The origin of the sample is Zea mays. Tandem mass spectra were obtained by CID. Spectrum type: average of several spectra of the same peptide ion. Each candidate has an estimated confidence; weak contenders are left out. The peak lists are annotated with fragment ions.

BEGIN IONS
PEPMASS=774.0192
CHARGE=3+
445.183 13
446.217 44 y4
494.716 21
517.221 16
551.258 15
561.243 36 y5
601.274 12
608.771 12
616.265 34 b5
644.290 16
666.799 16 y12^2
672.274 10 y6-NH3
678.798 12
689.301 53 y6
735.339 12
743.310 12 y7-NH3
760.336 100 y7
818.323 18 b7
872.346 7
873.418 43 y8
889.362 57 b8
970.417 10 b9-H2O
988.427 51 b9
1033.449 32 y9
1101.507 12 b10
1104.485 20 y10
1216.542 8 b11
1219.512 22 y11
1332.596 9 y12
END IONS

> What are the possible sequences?
LC(cam)DQVSDAVLDAC(cam)LAQDPDSK - confident

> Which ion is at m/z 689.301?
Ion: y6. m/z: 689.301. Corresponds to the last 6 residues (QDPDSK), charge 1+.